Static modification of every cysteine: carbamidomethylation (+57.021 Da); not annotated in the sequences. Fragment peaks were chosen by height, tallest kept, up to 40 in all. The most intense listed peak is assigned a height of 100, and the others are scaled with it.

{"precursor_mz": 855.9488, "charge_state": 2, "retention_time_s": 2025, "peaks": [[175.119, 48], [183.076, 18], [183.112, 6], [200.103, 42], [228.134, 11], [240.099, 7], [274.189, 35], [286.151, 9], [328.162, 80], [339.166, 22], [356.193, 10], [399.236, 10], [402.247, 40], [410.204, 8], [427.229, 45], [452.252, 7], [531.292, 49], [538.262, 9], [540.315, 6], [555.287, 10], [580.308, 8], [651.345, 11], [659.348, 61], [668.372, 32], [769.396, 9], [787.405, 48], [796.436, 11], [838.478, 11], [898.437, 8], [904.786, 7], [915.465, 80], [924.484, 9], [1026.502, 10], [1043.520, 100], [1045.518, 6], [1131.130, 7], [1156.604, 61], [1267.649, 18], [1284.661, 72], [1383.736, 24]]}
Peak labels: [(175.119, "y1"), (274.189, "y2"), (402.247, "y3"), (531.292, "y4"), (659.348, "y5"), (787.405, "y6"), (915.465, "y7"), (1043.520, "y8"), (1156.604, "y9"), (1284.661, "y10"), (1383.736, "y11"), (200.103, "b2"), (328.162, "b3"), (427.229, "b4"), (555.287, "b5"), (668.372, "b6"), (796.436, "b7"), (924.484, "b8"), (769.396, "y6-H2O"), (898.437, "y7-NH3"), (1026.502, "y8-NH3"), (1267.649, "y10-NH3"), (183.076, "b2-NH3"), (410.204, "b4-NH3"), (538.262, "b5-NH3"), (651.345, "b6-NH3"), (399.236, "a4"), (228.134, "internal QV"), (356.193, "internal QQV")]
Best match: AQQVQLQQQQEQVR (firm, 99%)
Modifications: none; Molecular formula: C70H119N25O25; Precursor mass error: +1.3 ppm; Share of listed intensity explained: 91%; Bond coverage: 12 of 13; Residues the ladder does not order: A1-Q2

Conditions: Species of origin: Homo sapiens. Ion dissociation was performed by HCD.